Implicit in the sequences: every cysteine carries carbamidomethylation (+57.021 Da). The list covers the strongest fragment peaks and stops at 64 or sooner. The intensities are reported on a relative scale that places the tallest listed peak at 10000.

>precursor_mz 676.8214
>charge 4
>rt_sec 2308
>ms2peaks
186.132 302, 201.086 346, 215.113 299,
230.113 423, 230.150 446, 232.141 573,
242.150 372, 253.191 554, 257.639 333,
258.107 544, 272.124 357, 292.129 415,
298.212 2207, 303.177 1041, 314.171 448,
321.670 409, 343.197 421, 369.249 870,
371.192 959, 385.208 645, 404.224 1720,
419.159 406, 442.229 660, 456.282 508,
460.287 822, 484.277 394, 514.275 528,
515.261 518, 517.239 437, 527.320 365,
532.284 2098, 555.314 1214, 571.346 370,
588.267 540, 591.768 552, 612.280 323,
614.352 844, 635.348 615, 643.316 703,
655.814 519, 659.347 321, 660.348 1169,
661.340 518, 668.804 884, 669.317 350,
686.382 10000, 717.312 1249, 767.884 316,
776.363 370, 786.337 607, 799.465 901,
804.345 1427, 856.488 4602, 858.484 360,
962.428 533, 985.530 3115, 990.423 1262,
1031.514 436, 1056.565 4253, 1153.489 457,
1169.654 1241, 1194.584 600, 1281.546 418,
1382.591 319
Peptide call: (+43.01)-SRTEAESWYQTKYEELQQTAGR [99%]
PTMs: carbamylation on the N-terminus
Precursor mass error: +1.5 ppm
Share of listed intensity explained: 31%
Organism: Homo sapiens
Measured neutral mass: 2703.256 Da
Stretches of unproven order: S1-E4, E14-L16, G21-R22
Peak labels: 532.284: y(5)+, 404.224: y(4)+, 804.345: b(7)+, 990.423: b(8)+, 717.312: b(6)+, 660.348: y(6)+, 303.177: y(3)+, 371.192: internal-ELQ, 643.316: y(6)-NH3+, 786.337: b(7)-H2O+, 1194.584: y(10)+, 232.141: y(2)+, 588.267: b(5)+, 962.428: a(8)+, 514.275: y(5)-H2O+, 515.261: y(5)-NH3+, 1153.489: b(9)+, 517.239: b(4)+, 1031.514: y(9)+, 230.113: internal-TAG, 1281.546: b(10)+, 321.670: y(6)-H2O++, 257.639: y(5)-H2O++, 1382.591: b(11)+, 767.884: y(13)-NH3++, 215.113: y(2)-NH3+
Looks chimeric with: AIIAEGIPEALTR [z=2] - 298.212: b(3)+, 369.249: b(4)+, 460.287: y(4)+, 555.314: b(6)+, 686.382: y(6)+, 799.465: y(7)+, 856.488: y(8)+, 985.530: y(9)+, 1056.565: y(10)+, 1169.654: y(11)+

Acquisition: The analysed material came from Homo sapiens. Conditions of this sample: material: lung tissue; clinical group: lung squamous cell carcinoma tumor; method: label-free LC-MS/MS, Q Exactive, basic reversed-phase fractionation; fraction: bRPLC fraction 08. Protein cleavage by trypsin. The spectra were recorded with HCD fragmentation.